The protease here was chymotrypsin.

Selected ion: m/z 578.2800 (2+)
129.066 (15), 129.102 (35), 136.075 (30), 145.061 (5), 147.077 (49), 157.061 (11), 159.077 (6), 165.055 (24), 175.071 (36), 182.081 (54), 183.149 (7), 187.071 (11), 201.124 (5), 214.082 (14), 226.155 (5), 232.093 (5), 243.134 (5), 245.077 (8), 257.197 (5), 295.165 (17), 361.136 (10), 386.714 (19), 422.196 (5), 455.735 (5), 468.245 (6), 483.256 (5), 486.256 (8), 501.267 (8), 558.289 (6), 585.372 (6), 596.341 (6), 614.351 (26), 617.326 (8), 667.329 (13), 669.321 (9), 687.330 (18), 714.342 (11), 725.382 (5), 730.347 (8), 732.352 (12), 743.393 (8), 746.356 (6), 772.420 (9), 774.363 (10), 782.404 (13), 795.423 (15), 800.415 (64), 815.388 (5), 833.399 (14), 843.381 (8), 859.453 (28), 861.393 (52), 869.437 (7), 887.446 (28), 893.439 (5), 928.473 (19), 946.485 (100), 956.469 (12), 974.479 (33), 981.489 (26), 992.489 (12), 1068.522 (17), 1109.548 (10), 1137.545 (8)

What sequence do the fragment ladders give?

From precursor m/z 578.2800 and charge 2+, the neutral mass comes to 1154.545 Da.

In the y series, reading runs from the C-terminus and begins at water plus a proton (19.018):
y1 182.081: +163.063 = Y
y2 295.165: +113.084 = L/I
y? 667.329: +372.164 = a mass that would fit W + W
y? 795.423: +128.094 = K
y? 981.489: +186.066 = a gap that fits W, or A + D, or E + G (order open)
y? 1068.522: +87.033 = S
From: last y ion; to: whole peptide (MH+); difference: 87.03 = S

We read the b series from the N-terminus, starting from a proton (1.007):
b2 175.071: +174.064 = a mass that would fit S + S
b3 232.093: +57.022 = G
b4 361.136: +129.043 = E
b6 617.326: +256.190 = a mass that would fit K + K
b7 732.352: +115.026 = D
b8 861.393: +129.041 = E
b9 974.479: +113.086 = L/I
Last b ion to whole peptide (MH+, less water): 163.06 = Y

The complement of y 667.329 lies 128.10 from b 617.326: K

Peptide match SSGEKKDELY; calc. mass 1154.546 Da. Telling L from I takes more than these masses.

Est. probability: 99%
Peak labels: 136.08 = imm. Y | 145.06 = int. SG | 147.08 = a2 | 157.06 = b2-H2O | 159.08 = int. GE-CO | 175.07 = b2 | 182.08 = y1 | 187.07 = int. GE | 214.08 = b3-H2O | 232.09 = b3 | 243.13 = int. EL | 245.08 = int. DE | 257.20 = int. KK | 295.17 = y2 | 361.14 = b4 | 422.20 = b8-H2O(2+) | 486.26 = int. KDEL | 501.27 = int. EKKD | 617.33 = b6 | 667.33 = y5 | 714.34 = b7-H2O | 732.35 = b7 | 795.42 = y6 | 833.40 = a8 | 843.38 = b8-H2O | 861.39 = b8 | 946.49 = a9 | 956.47 = b9-H2O | 974.48 = b9 | 981.49 = y8 | 1068.52 = y9